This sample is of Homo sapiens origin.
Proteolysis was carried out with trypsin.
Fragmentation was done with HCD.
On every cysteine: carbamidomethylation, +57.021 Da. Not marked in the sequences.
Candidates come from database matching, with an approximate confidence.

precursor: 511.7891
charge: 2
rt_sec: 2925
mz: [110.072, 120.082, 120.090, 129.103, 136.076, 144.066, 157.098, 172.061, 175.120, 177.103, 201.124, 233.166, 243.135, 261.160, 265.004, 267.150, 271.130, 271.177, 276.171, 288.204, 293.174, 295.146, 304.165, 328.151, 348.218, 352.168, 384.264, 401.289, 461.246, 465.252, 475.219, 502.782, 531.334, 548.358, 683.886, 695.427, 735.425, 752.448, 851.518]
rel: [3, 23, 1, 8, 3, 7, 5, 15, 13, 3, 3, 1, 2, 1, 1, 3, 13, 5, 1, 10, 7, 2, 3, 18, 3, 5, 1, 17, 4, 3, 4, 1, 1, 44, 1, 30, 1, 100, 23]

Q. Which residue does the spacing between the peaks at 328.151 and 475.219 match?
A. The gap amounts to 147.068; the matching residue is phenylalanine (F) at residue mass 147.068.

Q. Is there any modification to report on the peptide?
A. Yes, acetylation on the N-terminus.

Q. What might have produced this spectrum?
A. [+42.0106]-EVGFFIIR [very strong, 99%]

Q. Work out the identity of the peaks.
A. 175.120 -> y1+ | 288.204 -> y2+ | 401.289 -> y3+ | 548.358 -> y4+ | 695.427 -> y5+ | 348.218 -> y5++ | 752.448 -> y6+ | 851.518 -> y7+ | 172.061 -> b1+ | 271.130 -> b2+ | 328.151 -> b3+ | 475.219 -> b4+ | 271.177 -> y2-NH3+ | 384.264 -> y3-NH3+ | 531.334 -> y4-NH3+ | 735.425 -> y6-NH3+ | 144.066 -> a1+ | 243.135 -> a2+ | 502.782 -> precursor-H2O++ | 129.103 -> int(VG-CO) | 157.098 -> int(VG) | 233.166 -> int(FI-CO) | 261.160 -> int(FI) | 267.150 -> int(FF-CO) | 295.146 -> int(FF) | 304.165 -> int(VGF) | 352.168 -> int(GFF) | 465.252 -> int(GFFI) | 120.082 -> F immonium

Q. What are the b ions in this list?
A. b1, b2, b3 and b4.

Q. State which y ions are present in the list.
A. y1, y2, y3, y4, y5, y6 and y7.

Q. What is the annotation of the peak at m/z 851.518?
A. m/z: 851.518 | Ion: y7+ | Description: the last 7 residues (VGFFIIR), charge 1+

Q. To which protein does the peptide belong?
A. GRB2-related adapter protein 2 (GRAP2, O75791), residues 76 to 83.